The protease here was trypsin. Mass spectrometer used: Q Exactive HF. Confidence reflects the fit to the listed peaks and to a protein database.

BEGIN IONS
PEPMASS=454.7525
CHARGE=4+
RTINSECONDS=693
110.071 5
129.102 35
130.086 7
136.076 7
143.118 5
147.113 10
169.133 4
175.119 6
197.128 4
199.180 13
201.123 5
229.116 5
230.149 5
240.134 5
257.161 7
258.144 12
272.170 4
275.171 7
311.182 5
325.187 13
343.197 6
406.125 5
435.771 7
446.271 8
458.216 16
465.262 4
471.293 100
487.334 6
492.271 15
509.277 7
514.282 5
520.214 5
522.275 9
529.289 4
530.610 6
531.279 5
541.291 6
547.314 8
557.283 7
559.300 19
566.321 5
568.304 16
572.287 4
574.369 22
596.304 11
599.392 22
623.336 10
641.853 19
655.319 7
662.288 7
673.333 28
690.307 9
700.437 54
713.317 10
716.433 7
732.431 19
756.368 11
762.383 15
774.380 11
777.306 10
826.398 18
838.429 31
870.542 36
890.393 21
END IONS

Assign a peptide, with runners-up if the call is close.
ILDKM(+15.99)EEAGLTKPVQK
Confidence in the match: near certain
Lower-ranked matches: none in contention

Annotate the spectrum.
mz,ion
147.113,y(1)
275.171,y(2)
471.293,y(4)
599.392,y(5)
700.437,y(6)
870.542,y(8)
435.771,y(8)(2+)
492.271,y(13)(3+)
530.610,y(14)(3+)
568.304,y(15)(3+)
129.102,y(1)-H2O
130.086,y(1)-NH3
257.161,y(2)-H2O
258.144,y(2)-NH3
199.180,a(2)
325.187,internal PVQ
343.197,internal AGLT
406.125,internal M(+15.99)EE

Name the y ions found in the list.
y1, y2, y4, y5, y6, y8, y13, y14 and y15.

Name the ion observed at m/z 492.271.
m/z 492.271 is assigned as y(13)(3+), that is, the last 13 residues (KMEEAGLTKPVQK), charge 3+.

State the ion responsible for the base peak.
The annotation at m/z 471.293 is y(4), which stands for the last 4 residues (PVQK), charge 1+.